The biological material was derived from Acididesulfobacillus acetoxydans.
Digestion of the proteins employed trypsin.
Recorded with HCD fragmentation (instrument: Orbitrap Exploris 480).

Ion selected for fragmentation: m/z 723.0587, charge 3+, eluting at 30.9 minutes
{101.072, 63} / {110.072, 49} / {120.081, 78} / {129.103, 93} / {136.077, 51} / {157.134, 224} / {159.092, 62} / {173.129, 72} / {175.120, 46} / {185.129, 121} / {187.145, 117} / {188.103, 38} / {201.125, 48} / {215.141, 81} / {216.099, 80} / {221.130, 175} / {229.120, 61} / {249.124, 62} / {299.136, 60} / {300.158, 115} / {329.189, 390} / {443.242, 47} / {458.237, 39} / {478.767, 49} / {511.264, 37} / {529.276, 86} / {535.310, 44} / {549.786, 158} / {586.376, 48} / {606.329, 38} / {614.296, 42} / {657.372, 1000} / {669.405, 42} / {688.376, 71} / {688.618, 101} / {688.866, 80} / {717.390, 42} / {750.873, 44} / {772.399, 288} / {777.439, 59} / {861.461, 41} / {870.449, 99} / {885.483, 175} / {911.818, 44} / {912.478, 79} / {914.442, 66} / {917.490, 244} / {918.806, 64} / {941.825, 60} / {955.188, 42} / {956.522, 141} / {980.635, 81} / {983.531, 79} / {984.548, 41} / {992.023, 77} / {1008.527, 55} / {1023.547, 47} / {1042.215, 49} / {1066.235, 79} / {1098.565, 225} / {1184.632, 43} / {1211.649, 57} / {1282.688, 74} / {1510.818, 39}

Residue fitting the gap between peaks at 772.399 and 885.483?
Here the gap is 113.084, a match for leucine or isoleucine (L/I) with its residue mass of 113.084.

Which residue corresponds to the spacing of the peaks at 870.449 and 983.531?
A difference of 113.082 is observed; it matches leucine or isoleucine (L/I), residue mass 113.084.

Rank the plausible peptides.
1. ALDWQKQIDLAIDPGRAEK | almost certain

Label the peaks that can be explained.
657.372 is y6 | 329.189 is y6 2+ | 772.399 is y7 | 885.483 is y8 | 443.242 is y8 2+ | 956.522 is y9 | 478.767 is y9 2+ | 535.310 is y10 2+ | 1184.632 is y11 | 777.439 is y14 2+ | 992.023 is y17 2+ | 185.129 is b2 | 300.158 is b3 | 614.296 is b5 | 870.449 is b7 | 983.531 is b8 | 1098.565 is b9 | 549.786 is b9 2+ | 1211.649 is b10 | 606.329 is b10 2+ | 1282.688 is b11 | 129.103 is y1-H2O | 157.134 is a2 | 717.390 is p-NH3 3+ | 201.125 is internal LD-CO | 229.120 is internal LD | 511.264 is internal PGRAE | 101.072 is imm(Q) | 159.092 is imm(W)

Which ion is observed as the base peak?
The peak at m/z 657.372 is the ion y6, which here means the last 6 residues (PGRAEK), charge 1+.

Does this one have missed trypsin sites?
2, after K6 and R16.

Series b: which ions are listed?
b2, b3, b5, b7, b8, b9, b10 and b11.